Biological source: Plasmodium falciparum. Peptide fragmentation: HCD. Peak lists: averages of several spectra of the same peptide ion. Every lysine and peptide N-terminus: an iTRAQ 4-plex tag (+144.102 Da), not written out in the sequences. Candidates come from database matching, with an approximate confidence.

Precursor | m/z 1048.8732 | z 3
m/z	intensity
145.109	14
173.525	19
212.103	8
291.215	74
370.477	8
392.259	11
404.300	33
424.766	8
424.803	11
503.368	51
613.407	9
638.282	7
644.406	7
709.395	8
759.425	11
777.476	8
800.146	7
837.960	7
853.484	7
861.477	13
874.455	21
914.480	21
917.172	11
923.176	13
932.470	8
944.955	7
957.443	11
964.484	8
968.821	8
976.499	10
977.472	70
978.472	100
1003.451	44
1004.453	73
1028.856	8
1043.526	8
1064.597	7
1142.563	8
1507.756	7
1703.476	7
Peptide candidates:
- VPFRDDVTNEPLIQREDDNEDVLK (high, 90%)
Modified residues: only the fixed ones
Theoretical neutral mass: 3143.5979 Da
Intensity explained: 34%
Taxon: Plasmodium falciparum
Residues whose order the peaks leave open: V1-R4, V7-E10, P11-D17, N19-D21
Peaks accounted for: 291.215 y1, 404.300 y2, 503.368 y3, 861.477 y6, 976.499 y7, 914.480 y14^2, 644.406 b4, 759.425 b5, 874.455 b6, 1142.563 b18^2, 145.109 whole tag